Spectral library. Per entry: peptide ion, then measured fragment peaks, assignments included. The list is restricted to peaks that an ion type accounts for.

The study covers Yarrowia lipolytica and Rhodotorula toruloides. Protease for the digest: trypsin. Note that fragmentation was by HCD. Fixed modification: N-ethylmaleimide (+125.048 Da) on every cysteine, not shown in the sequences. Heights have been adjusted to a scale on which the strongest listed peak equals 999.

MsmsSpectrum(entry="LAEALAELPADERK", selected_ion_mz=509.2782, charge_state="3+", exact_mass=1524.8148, peak_list=[(715.37,999,"y6"),(671.35,502,"y12(2+)"),(706.87,389,"y13(2+)"),(157.13,356,"a2"),(358.19,317,"y6(2+)"),(185.13,311,"b2"),(606.83,219,"y11(2+)"),(828.46,218,"y7"),(314.17,211,"b3"),(1028.53,209,"y9"),(514.77,206,"y9(2+)"),(957.50,200,"y8"),(201.09,186,"int. AE"),(571.32,175,"y10(2+)"),(385.21,161,"b4"),(662.35,134,"y12-H2O(2+)"),(432.26,119,"y3"),(698.37,99,"b7"),(272.12,97,"int. AEA"),(414.73,90,"y7(2+)"),(618.32,79,"y5"),(479.26,64,"y8(2+)"),(498.29,53,"b5"),(367.20,52,"b4-H2O"),(547.28,50,"y4"),(296.16,49,"b3-H2O"),(173.09,41,"int. AE-CO"),(569.33,37,"b6"),(357.21,35,"a4"),(427.26,34,"int. LAEL"),(1141.61,32,"y10"),(303.21,30,"y2")])
Probability: 0.99

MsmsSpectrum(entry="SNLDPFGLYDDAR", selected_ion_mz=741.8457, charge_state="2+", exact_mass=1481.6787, peak_list=[(1053.50,999,"y9"),(202.08,377,"b2"),(809.38,250,"y7"),(136.07,247,"imm(Y)"),(527.25,235,"b5"),(120.08,165,"imm(F)"),(1168.52,153,"y10"),(315.17,110,"b3"),(956.46,109,"y8"),(246.16,105,"y2"),(229.12,102,"int. LD"),(213.09,99,"int. DP"),(639.27,96,"y5"),(175.12,89,"y1")])
Probability: 0.99

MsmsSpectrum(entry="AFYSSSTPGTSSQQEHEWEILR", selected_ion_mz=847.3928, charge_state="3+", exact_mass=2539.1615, peak_list=[(898.93,999,"y15(2+)"),(1080.00,226,"y19(2+)"),(949.45,149,"y16(2+)"),(1161.53,135,"y20(2+)"),(136.07,134,"imm(Y)"),(992.97,132,"y17(2+)"),(1036.49,132,"y18(2+)"),(191.12,125,"a2"),(219.11,100,"b2"),(889.92,88,"y15-H2O(2+)"),(120.08,68,"imm(F)"),(982.51,59,"y7"),(850.41,54,"y14(2+)"),(771.36,47,"y12(2+)"),(382.17,41,"b3"),(821.89,38,"y13(2+)"),(940.45,38,"y16-H2O(2+)"),(1367.65,38,"y10"),(716.41,37,"y5"),(1239.61,34,"y9"),(1796.83,34,"y15"),(727.85,33,"y11(2+)"),(1111.56,32,"y8"),(1071.00,31,"y19-H2O(2+)"),(401.28,27,"y3")])
Probability: 0.99

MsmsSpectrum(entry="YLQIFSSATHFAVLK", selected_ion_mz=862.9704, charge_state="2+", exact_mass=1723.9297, peak_list=[(1207.64,999,"y11"),(405.21,660,"b3"),(1060.58,556,"y10"),(1320.73,495,"y12"),(249.16,233,"a2"),(724.90,231,"y13(2+)"),(973.54,216,"y9"),(716.38,200,"y13-NH3(2+)"),(277.15,183,"b2"),(715.89,156,"y13-H2O(2+)"),(1465.74,138,"b13"),(518.30,128,"b4"),(1448.79,123,"y13"),(136.07,122,"imm(Y)"),(260.20,114,"y2"),(242.15,114,"int. LQ"),(815.48,108,"y7"),(886.51,108,"y8"),(214.15,80,"int. LQ-CO"),(577.37,77,"y5"),(781.44,77,"y14(2+)"),(714.43,71,"y6"),(853.96,70,"parent-H2O(2+)"),(660.87,67,"y12(2+)"),(147.11,66,"y1"),(430.30,61,"y4"),(1366.68,60,"b12"),(1189.63,58,"y11-H2O"),(490.30,53,"a4"),(665.36,50,"b5"),(1431.76,50,"y13-NH3"),(359.26,47,"y3"),(1578.83,43,"b14"),(1295.64,40,"b11"),(604.32,37,"y11(2+)")])
Probability: 0.99

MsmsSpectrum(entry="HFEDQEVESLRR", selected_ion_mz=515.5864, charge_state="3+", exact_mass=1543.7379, peak_list=[(704.35,999,"y11(2+)"),(630.81,521,"y10(2+)"),(110.07,361,"imm(H)"),(508.78,225,"y8(2+)"),(285.13,149,"b2"),(257.14,106,"a2"),(566.29,102,"y9(2+)"),(509.58,97,"parent-H2O(3+)"),(380.23,85,"y6(2+)"),(175.12,79,"y1"),(786.31,70,"b6"),(643.35,56,"y5-NH3"),(621.81,53,"y10-H2O(2+)"),(266.17,52,"y4(2+)"),(529.20,49,"b4"),(685.82,44,"b11(2+)"),(500.26,33,"y8-NH3(2+)"),(657.26,31,"b5"),(229.12,29,"int. EV"),(695.34,27,"y11-H2O(2+)"),(742.42,27,"y6-NH3")])
Probability: 0.99